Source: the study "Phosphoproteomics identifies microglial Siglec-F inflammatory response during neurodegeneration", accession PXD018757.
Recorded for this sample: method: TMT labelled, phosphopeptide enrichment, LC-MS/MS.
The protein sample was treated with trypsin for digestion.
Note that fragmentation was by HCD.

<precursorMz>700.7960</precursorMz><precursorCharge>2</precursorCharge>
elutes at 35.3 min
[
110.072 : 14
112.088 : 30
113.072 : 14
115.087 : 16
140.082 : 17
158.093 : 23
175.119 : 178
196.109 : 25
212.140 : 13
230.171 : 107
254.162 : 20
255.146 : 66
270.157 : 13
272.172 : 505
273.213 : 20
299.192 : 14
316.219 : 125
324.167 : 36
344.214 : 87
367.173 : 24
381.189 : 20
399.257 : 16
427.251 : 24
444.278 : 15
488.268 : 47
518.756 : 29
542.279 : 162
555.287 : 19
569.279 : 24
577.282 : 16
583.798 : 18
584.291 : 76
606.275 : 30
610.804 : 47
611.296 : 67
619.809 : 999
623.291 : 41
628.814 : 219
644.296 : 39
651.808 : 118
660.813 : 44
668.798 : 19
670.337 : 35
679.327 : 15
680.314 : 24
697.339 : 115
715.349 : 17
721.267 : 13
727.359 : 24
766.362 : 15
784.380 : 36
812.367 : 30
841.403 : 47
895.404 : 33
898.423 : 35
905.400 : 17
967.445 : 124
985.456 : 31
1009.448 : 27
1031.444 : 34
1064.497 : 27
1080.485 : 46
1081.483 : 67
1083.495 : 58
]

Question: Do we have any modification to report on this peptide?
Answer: Yes. What should be reported: a TMT 6/10/11-plex tag on the N-terminus, oxidation on M2 and phosphorylation on S9.

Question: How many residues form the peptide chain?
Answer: A total of 11 residues.

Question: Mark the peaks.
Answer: [(175.119, "y1"), (272.172, "y2"), (344.214, "b1"), (606.275, "b3"), (905.400, "b7"), (158.093, "y1-17"), (254.162, "y2-18"), (255.146, "y2-17"), (569.279, "y7-98"), (697.339, "y8-98"), (812.367, "y9-98"), (427.251, "b2-64"), (542.279, "b3-64"), (670.337, "b4-64"), (727.359, "b5-64"), (784.380, "b6-64"), (841.403, "b7-64"), (898.423, "b8-64"), (1031.444, "b9-98"), (316.219, "a1"), (651.808, "parent-98^2"), (668.798, "parent-64^2"), (112.088, "Imm-R-17"), (230.171, "cleaved tag")]

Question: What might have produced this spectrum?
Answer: [TMT6plex]-NM[Oxidation]DQGGGGS[Phospho]PR (99%)